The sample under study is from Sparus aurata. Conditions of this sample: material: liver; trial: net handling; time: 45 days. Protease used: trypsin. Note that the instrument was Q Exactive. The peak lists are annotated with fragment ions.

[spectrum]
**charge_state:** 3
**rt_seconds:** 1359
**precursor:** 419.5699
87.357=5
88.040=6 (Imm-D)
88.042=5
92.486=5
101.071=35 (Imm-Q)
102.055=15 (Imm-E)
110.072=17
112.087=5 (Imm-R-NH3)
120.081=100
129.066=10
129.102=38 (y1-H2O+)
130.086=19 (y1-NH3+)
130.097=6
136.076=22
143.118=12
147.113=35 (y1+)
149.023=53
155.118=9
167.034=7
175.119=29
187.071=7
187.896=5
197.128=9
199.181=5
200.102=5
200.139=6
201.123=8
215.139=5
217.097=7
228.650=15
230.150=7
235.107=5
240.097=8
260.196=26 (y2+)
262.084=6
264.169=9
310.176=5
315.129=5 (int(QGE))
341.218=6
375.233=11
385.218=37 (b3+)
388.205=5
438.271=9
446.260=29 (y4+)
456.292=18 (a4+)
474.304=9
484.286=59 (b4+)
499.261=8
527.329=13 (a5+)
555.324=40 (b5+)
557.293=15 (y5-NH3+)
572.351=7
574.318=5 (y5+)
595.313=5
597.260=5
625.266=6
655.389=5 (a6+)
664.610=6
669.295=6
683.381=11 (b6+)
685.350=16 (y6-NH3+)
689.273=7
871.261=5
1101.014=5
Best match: LRDVAQQGELK, probability 99%
PTMs: none
Monoisotopic mass: 1255.6884 Da
Error: -0.5 ppm
Share of listed intensity explained: 47%
From protein: Golgin A4 (GOLGA4, A0A671YR02)
Protein positions: 1657-1667
Organism: Sparus aurata
Neutral mass: 1255.688 Da
Order not shown by the fragments: L1-D3, G8-E9